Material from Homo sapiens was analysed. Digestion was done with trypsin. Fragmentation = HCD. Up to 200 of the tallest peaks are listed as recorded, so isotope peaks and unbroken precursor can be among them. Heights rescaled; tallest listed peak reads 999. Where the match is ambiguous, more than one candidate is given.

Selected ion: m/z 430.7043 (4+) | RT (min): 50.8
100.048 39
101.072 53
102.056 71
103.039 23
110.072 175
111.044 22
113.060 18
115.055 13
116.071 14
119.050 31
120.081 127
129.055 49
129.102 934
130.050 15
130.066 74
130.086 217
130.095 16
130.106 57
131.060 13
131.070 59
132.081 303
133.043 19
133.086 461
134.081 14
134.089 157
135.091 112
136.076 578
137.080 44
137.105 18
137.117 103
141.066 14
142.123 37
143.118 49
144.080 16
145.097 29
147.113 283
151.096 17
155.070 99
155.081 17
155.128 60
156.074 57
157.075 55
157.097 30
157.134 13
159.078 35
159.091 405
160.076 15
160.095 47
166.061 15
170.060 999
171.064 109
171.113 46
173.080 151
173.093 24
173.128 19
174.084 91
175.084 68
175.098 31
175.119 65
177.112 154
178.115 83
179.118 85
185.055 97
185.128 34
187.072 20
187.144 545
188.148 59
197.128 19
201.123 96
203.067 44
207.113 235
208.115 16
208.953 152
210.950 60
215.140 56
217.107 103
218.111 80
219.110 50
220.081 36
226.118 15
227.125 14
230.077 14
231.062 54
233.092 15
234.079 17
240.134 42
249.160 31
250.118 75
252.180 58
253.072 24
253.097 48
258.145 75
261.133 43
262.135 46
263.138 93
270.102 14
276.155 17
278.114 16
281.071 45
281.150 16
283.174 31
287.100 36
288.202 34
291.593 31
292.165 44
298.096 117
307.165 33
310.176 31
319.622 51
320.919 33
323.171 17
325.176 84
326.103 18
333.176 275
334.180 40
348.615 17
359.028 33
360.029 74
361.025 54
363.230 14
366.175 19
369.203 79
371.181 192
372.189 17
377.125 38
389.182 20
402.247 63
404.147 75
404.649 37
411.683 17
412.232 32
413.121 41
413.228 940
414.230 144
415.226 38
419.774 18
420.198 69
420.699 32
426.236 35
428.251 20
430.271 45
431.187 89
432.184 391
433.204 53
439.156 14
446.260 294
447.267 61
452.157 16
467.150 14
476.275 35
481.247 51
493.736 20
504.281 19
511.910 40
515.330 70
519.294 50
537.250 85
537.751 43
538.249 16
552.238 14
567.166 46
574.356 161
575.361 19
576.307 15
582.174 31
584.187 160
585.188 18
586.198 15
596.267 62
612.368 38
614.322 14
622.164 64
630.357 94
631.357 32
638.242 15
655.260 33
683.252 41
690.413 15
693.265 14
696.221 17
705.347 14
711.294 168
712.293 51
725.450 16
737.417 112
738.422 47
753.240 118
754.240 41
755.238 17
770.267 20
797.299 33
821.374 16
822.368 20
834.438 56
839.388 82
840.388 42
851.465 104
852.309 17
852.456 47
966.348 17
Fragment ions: {"147.113": "y1+", "276.155": "y2+", "333.176": "y3+", "446.260": "y4+", "574.356": "y5+", "737.417": "y6+", "851.465": "y7+", "426.236": "y7++", "504.281": "y9++", "511.910": "y13+++", "770.267": "b6+", "129.102": "y1-H2O+", "130.086": "y1-NH3+", "258.145": "y2-H2O+", "130.066": "y2-NH3++", "428.251": "y4-H2O+", "834.438": "y7-NH3+", "696.221": "b5-NH3+", "348.615": "b5-NH3++", "753.240": "b6-NH3+", "377.125": "b6-NH3++", "852.309": "b7-NH3+", "966.348": "b8-NH3+", "287.100": "internal-DNG", "413.121": "internal-C(+57.02)HD", "519.294": "internal-NYKI", "102.056": "E immonium", "110.072": "H immonium", "133.043": "C(cam) immonium", "136.076": "Y immonium", "159.091": "W immonium", "137.080": "Y immonium isotope", "160.095": "W immonium isotope", "334.180": "y3+ isotope", "447.267": "y4+ isotope", "575.361": "y5+ isotope", "738.422": "y6+ isotope", "754.240": "b6-NH3+ isotope", "755.238": "b6-NH3+ 2nd isotope"}
Match: WC(+57.02)HDNGVNYKIGEK, very high
Modified residues: carbamidomethylation on C2
Precursor mass error: +2.7 ppm
Explained intensity: 29%
Bond coverage: 10 of 13
Protein: Fibronectin (FN1, P02751)
Protein positions: 2341-2354
Taxon: Homo sapiens
Order not fixed by the main ion series: C2-N5